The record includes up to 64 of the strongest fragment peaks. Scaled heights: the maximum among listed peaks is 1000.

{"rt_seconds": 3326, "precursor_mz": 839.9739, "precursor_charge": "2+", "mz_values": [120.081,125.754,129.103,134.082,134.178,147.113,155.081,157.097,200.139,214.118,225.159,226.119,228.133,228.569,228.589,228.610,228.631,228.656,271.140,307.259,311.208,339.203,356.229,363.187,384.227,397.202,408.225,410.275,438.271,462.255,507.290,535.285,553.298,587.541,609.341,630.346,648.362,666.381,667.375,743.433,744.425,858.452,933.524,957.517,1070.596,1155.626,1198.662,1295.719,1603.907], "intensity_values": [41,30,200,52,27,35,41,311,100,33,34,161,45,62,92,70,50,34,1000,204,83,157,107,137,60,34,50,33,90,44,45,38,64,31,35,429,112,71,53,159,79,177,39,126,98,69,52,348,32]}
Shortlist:
1) GVNLPGALVDLPAVSEK	99%
PTMs: none | Molecular formula: C75H127N19O24 | Monoisotopic mass: 1677.9301 Da | Backbone bonds with an ion: 12 of 16 | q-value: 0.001 | Precursor neutral mass: 1677.933 Da | Order not shown by the fragments: G1-V2, G6-A7, P12-A13, S15-E16
Marked peaks: y1 147.11, y3 363.19, y4 462.26, y6 630.35, y7 743.43, y8 858.45, y9 957.52, y10 1070.60, y12 1198.66, y13 1295.72, y13(2+) 648.36, b2 157.10, b3 271.14, b4 384.23, b7 609.34, y16-H2O 1603.91, a2 129.10, a4 356.23, internal-PG 155.08, internal-NL-CO 200.14, internal-VN 214.12, internal-PGA 226.12, internal-NL 228.13, internal-LPGA 339.20, internal-PGALV 438.27, internal-PGALVD 553.30

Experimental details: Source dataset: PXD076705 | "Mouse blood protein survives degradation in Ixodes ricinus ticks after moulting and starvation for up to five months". The sample analysed here came from Ixodes ricinus. Sample conditions: material: whole tick protein extract (pooled ticks). Cleaved with trypsin. Note that the data were acquired on Q Exactive HF with HCD fragmentation.